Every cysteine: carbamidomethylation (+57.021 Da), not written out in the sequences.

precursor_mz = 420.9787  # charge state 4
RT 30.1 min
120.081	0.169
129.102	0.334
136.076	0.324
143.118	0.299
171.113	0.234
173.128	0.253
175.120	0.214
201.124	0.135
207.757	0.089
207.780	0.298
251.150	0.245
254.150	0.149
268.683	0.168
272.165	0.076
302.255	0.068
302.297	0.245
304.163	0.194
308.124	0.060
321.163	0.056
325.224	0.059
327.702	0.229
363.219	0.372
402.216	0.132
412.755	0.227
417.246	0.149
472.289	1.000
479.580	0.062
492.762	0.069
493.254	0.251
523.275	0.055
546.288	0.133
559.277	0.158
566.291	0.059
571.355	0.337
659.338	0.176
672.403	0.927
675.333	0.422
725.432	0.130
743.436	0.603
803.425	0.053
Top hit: LLHSLDQAKEELER (confidence 99%)
Mods: none | Theoretical neutral mass: 1679.8842 Da | Mass error: +0.9 ppm | Bonds covered: 9 of 13 | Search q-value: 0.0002 | Neutral mass: 1679.886 Da | Order taken from the database: L2-H3, S4-L5, D6-A8
Marked peaks:
y1: 175.12
y2: 304.16
y3: 417.25
y4: 546.29
y5: 675.33
y6: 803.43
y6^2+: 402.22
y9^2+: 559.28
y11^2+: 659.34
y13^3+: 523.28
y8-18^2+: 492.76
y8-17^2+: 493.25

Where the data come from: Sample organism: Homo sapiens. Sample conditions: material: sural nerve. Peptides were produced with trypsin as the protease. Measured on Q Exactive HF (HCD).